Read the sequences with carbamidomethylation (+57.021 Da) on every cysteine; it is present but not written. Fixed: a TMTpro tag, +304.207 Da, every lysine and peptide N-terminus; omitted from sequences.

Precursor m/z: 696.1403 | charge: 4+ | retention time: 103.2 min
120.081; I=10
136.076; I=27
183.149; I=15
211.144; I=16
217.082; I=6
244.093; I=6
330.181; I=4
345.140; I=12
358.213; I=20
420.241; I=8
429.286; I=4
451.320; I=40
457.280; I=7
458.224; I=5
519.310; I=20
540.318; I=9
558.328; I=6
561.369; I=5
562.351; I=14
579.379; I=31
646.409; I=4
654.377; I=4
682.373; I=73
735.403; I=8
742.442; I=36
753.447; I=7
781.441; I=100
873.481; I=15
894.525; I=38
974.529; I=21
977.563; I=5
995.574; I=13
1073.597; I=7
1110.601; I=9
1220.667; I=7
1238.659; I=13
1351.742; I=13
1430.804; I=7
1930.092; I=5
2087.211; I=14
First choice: DVYVITDQIPIFVTMYQK
Assignment confidence: near certain, 99%
PTMs: only the fixed ones | Monoisotopic mass: 2780.5320 Da | Protein's organism: Rattus norvegicus | Neutral mass: 2780.532 Da
Matched peaks:
  781.441 b4
  682.373 b3
  451.320 y1
  894.525 b5
  742.442 y3
  579.379 y2
  136.076 imm(Y)
  974.529 y5
  519.310 b2
  358.213 internal PIF
  211.144 internal IP
  183.149 internal IP-CO
  873.481 y4
  562.351 y2-NH3
  1351.742 b9
  1238.659 b8
  995.574 b6
  345.140 internal TDQ
  120.081 imm(F)
  1110.601 b7
  420.241 b1
  1430.804 y9
  457.280 internal PIFV
  1073.597 y6
  1220.667 y7
  753.447 a4
  217.082 internal TD
  558.328 internal PIFVT
  244.093 internal DQ
  458.224 internal ITDQ
  977.563 b6-H2O
  561.369 y2-H2O
  654.377 a3

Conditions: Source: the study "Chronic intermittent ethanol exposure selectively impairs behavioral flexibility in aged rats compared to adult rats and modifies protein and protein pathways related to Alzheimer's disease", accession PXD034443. The biological material was derived from Rattus norvegicus. Sample conditions: material: hippocampus; time: aged (70 weeks old at start); tmt mix: ethanol gavage and water gavage rats; fraction: 14. enzyme=trypsin. Spectra were acquired on Q Exactive HF.